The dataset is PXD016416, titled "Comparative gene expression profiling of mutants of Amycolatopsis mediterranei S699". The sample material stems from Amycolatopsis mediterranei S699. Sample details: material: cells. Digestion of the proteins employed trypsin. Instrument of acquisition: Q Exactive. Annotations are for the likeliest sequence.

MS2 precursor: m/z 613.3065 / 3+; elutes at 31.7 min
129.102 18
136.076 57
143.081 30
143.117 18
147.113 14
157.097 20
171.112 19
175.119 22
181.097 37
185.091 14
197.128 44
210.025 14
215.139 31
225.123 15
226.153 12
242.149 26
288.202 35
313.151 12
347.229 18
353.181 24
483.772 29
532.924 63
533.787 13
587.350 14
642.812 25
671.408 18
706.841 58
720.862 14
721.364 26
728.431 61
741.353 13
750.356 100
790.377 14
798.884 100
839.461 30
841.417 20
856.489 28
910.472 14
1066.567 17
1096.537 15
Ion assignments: 175.119 [y1], 288.202 [y2], 587.350 [y5], 910.472 [y7], 1096.537 [y9], 642.812 [y11^2+], 706.841 [y13^2+], 750.356 [y14^2+], 798.884 [y15^2+], 532.924 [y15^3+], 143.081 [b2], 242.149 [b3], 741.353 [y14-18^2+], 143.117 [internal AV-28], 157.097 [internal PS-28], 171.112 [internal AV], 185.091 [internal PS], 197.128 [internal VP], 313.151 [internal PSGA]
Peptide matches:
1) AAVPSGASTGEH[+57.0215]EAVELR (confidence 45%)
2) AAVPSGASTGEHE[+57.0215]AVELR (confidence 30%)
The fragments leave the site open.